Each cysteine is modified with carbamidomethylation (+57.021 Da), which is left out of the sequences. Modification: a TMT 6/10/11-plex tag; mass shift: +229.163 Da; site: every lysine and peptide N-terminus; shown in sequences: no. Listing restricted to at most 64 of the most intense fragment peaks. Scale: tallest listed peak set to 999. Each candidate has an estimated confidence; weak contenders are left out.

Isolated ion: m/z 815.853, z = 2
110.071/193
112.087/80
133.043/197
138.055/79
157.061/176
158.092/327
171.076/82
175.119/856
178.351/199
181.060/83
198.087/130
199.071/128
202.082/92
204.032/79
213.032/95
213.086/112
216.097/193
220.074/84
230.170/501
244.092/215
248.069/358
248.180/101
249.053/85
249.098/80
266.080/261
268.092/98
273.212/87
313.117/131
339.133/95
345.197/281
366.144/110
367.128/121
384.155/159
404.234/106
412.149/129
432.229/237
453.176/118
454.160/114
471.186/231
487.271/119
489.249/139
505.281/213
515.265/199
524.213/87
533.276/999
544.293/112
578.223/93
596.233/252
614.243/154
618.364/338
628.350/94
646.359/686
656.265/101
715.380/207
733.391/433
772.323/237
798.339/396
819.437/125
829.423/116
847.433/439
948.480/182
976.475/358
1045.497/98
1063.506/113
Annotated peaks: 266.080: y2, 345.197: b1, 432.229: b2, 533.276: b3, 646.359: b4, 733.391: b5, 847.433: b6, 976.475: b7, 1063.506: b8, 248.069: y2-H2O, 515.265: b3-H2O, 628.350: b4-H2O, 715.380: b5-H2O, 829.423: b6-H2O, 1045.497: b8-H2O, 404.234: a2, 505.281: a3, 618.364: a4, 819.437: a6, 948.480: a7, 133.043: imm C(cam), 230.170: cleaved tag
Shortlist:
- DSTISNESSQSCS | high
Mods: only the fixed ones
Intensity explained: 50%
Cleavages seen: 9 of 12
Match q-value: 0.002
Observed mass: 1629.691 Da
Termini: one end was not made by the enzyme
Order not fixed by the main ion series: S9-S11, C12-S13

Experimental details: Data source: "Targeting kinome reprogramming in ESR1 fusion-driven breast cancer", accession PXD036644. Organisms in this study: Homo sapiens and Mus musculus. Peptides were generated by digestion with trypsin. Fragmentation: HCD; instrument: LTQ Orbitrap.